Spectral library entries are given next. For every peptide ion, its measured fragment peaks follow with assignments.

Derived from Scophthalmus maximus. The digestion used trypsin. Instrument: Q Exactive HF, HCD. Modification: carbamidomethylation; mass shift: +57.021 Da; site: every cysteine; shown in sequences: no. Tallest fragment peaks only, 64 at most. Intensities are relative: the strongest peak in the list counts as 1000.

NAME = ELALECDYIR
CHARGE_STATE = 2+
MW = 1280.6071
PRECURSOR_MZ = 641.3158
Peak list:
110.071 = 83
115.500 = 37
120.081 = 114
129.065 = 35
129.102 = 97
130.086 = 43
133.043 = 51 <imm. C(cam)>
136.076 = 147 <imm. Y>
143.117 = 34
147.112 = 85
157.133 = 193 <internal-LA-28>
159.091 = 38
173.128 = 208
175.119 = 181 <y(1)>
182.080 = 46
185.128 = 130 <internal-LA>
197.128 = 157
201.123 = 84
213.159 = 33
215.139 = 734 <a(2)>
215.166 = 33
225.123 = 93 <b(2)-18>
225.966 = 34
231.060 = 78
243.134 = 377 <b(2)>
267.114 = 56
268.168 = 76
288.204 = 130 <y(2)>
296.159 = 109 <b(3)-18>
314.172 = 234 <b(3)>
344.144 = 213
381.250 = 69
387.097 = 35
409.245 = 31 <b(4)-18>
433.716 = 35
443.213 = 70
451.266 = 155 <y(3)>
484.729 = 59 <y(7)^2>
566.295 = 97 <y(4)>
570.309 = 118
613.348 = 31
632.318 = 32
638.291 = 39
667.316 = 56
668.326 = 62
713.333 = 34
726.323 = 594 <y(5)>
738.358 = 129
739.363 = 135
753.319 = 65
754.334 = 50
837.411 = 171
838.433 = 269
841.369 = 86
855.366 = 1000 <y(6)>
866.448 = 94
882.355 = 98
936.491 = 69
937.503 = 146
940.440 = 64
968.450 = 549 <y(7)>
981.432 = 53
1039.488 = 775 <y(8)>
1082.535 = 138
$$$$
Assignment confidence: highly likely, 90%

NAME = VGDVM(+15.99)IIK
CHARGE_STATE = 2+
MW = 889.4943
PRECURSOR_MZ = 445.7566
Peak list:
110.071 = 95
112.087 = 21
120.081 = 458
129.102 = 140 <a(2)>
130.086 = 71 <y(1)-17>
131.082 = 35
136.076 = 27
147.113 = 146 <y(1)>
157.097 = 153 <b(2)>
157.134 = 28
158.092 = 39
173.129 = 31
175.119 = 87
187.108 = 34
201.124 = 28
215.140 = 94
225.980 = 22
233.165 = 464
243.135 = 54
244.164 = 57
251.150 = 24
260.198 = 81 <y(2)>
261.129 = 22
261.160 = 106
263.104 = 39
272.125 = 71 <b(3)>
272.160 = 19
305.198 = 19
353.724 = 56
354.170 = 31
354.877 = 32
355.162 = 19
355.214 = 28
360.197 = 50 <internal-VM(+15.99)I>
362.139 = 43 <internal-DVM(+15.99)>
372.707 = 103
373.283 = 44 <y(3)>
376.187 = 143
400.195 = 23
417.221 = 316
419.160 = 60 <internal-GDVM(+15.99)>
448.234 = 29
463.285 = 50
468.247 = 30
475.223 = 22 <internal-DVM(+15.99)I>
504.255 = 21
516.289 = 310
520.318 = 54 <y(4)>
531.813 = 152
532.242 = 49
532.331 = 77
555.388 = 37 <y(5)-64>
619.386 = 79 <y(5)>
631.316 = 1000 <b(6)>
645.329 = 35
648.351 = 155
670.414 = 83 <y(6)-64>
727.435 = 310 <y(7)-64>
734.411 = 150 <y(6)>
744.410 = 41
776.427 = 31
777.395 = 56
778.384 = 313
791.433 = 717 <y(7)>
$$$$
Assignment confidence: almost certain, 99%

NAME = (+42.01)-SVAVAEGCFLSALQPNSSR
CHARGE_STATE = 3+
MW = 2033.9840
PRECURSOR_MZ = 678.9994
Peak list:
110.071 = 72
120.081 = 456 <imm. F>
129.102 = 103
136.076 = 254
143.118 = 67 <internal-VA-28>
147.113 = 109
159.092 = 103
159.113 = 251
171.113 = 108 <internal-VA>
175.120 = 97 <y(1)>
185.129 = 55 <internal-AL>
185.165 = 49
187.108 = 56
199.181 = 65
201.087 = 55 <internal-AE>
201.123 = 64 <a(2)>
211.108 = 428 <b(2)-18>
215.139 = 94
225.972 = 106
227.175 = 61
229.118 = 304 <b(2)>
233.165 = 109 <internal-FL-28>
243.134 = 57
244.164 = 54
261.160 = 75 <internal-FL>
300.155 = 976 <b(3)>
300.197 = 60
301.193 = 65
335.668 = 55 <y(6)-18^2>
349.181 = 49 <y(3)>
365.130 = 58 <internal-GCF>
399.225 = 334 <b(4)>
404.186 = 49
414.271 = 70
418.143 = 50
470.262 = 112 <b(5)>
501.241 = 91
560.279 = 1000 <y(5)>
571.327 = 68
599.305 = 55 <b(6)>
632.318 = 59
644.329 = 124
656.319 = 59 <b(7)>
670.338 = 104
670.855 = 52
671.319 = 84
688.337 = 411 <y(6)>
749.378 = 57
752.390 = 56
763.401 = 61
801.419 = 306 <y(7)>
807.390 = 173
823.413 = 55
872.449 = 270
878.415 = 54
887.424 = 104
902.424 = 50
922.421 = 200
945.518 = 50
949.450 = 53
959.489 = 513 <y(9)>
1072.582 = 172 <y(10)>
1219.645 = 66 <y(11)>
1220.654 = 90 <y(11) iso1>
$$$$
Assignment confidence: almost certain, 99%

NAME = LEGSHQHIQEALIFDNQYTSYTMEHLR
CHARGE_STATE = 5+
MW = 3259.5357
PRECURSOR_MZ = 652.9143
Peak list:
110.071 = 64 <imm. H>
120.081 = 922 <imm. F>
129.103 = 88
133.043 = 131
136.076 = 387 <imm. Y>
143.117 = 68
147.113 = 106
155.118 = 68
175.119 = 72 <y(1)>
183.113 = 64
187.070 = 77 <internal-EG>
215.139 = 78 <a(2)>
233.166 = 64
243.135 = 113 <b(2)>
246.127 = 807
263.139 = 135
274.122 = 281
334.140 = 72
403.164 = 201
469.314 = 106
475.232 = 62 <y(7)^2>
475.737 = 68 <y(7)^2 iso1>
515.755 = 76 <b(9)^2>
516.247 = 84
518.748 = 112 <y(8)^2>
541.903 = 70
554.305 = 76 <y(4)>
555.284 = 121
569.267 = 256 <y(9)^2>
580.279 = 141 <b(10)^2>
607.296 = 88
615.795 = 858 <b(11)^2>
647.306 = 328
648.309 = 334
650.803 = 215 <y(10)^2>
658.344 = 131
672.339 = 694 <b(12)^2>
680.292 = 74
685.347 = 108 <y(5)>
706.322 = 64 <y(11)-17^2>
721.843 = 579
728.879 = 351 <b(13)^2>
778.384 = 441
786.395 = 198 <y(6)>
789.387 = 62
796.384 = 99
802.412 = 83 <b(14)^2>
811.358 = 98
811.861 = 135
833.904 = 189
834.394 = 157
842.907 = 1000
856.427 = 115
859.935 = 119 <b(15)^2>
899.457 = 156
899.944 = 154
925.417 = 101
929.961 = 69
949.459 = 94 <y(7)>
996.467 = 177
1036.482 = 145 <y(8)>
1109.552 = 77
1137.538 = 80 <y(9)>
1295.601 = 75
$$$$
Assignment confidence: almost certain, 99%

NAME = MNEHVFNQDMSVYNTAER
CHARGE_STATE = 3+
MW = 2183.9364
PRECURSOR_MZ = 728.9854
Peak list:
110.071 = 120 <imm. H>
120.081 = 102 <imm. F>
129.102 = 191
136.076 = 288 <imm. Y>
147.113 = 98
159.113 = 119
175.119 = 175 <y(1)>
226.082 = 48 <internal-NE-18>
244.094 = 58 <internal-NE>
304.161 = 56 <y(2)>
315.203 = 54
338.184 = 87
358.133 = 50 <internal-NQD>
375.198 = 91 <y(3)>
445.206 = 61
476.249 = 136 <y(4)>
478.214 = 59
484.197 = 55 <a(4)>
500.723 = 47 <b(8)^2>
512.192 = 98 <b(4)>
549.720 = 107 <b(9)-17^2>
550.220 = 122 <b(9)-17^2 iso1>
558.232 = 311 <b(9)^2>
573.262 = 75 <y(5)-17>
577.240 = 59
590.289 = 434 <y(5)>
611.259 = 205 <b(5)>
640.326 = 102
658.269 = 107 <b(11)-18^2>
659.256 = 61
660.734 = 184
661.245 = 122
697.344 = 47
697.851 = 60
708.022 = 49
717.288 = 102
723.336 = 72
736.326 = 112 <y(6)-17>
741.326 = 61
753.351 = 1000 <y(6)>
758.330 = 197 <b(6)>
848.393 = 56
852.423 = 344 <y(7)>
858.445 = 49
858.951 = 107
870.376 = 48
872.382 = 133 <b(7)>
873.374 = 51
882.398 = 51
922.441 = 74
924.350 = 53
939.454 = 758 <y(8)>
981.519 = 53
984.410 = 50
1000.440 = 94 <b(8)>
1002.418 = 59
1064.492 = 124
1065.510 = 111
1070.494 = 149 <y(9)>
1098.424 = 69 <b(9)-17>
1115.459 = 313 <b(9)>
1185.522 = 126 <y(10)>
1315.520 = 151 <b(11)-18>
1317.517 = 55
$$$$
Assignment confidence: almost certain, 99%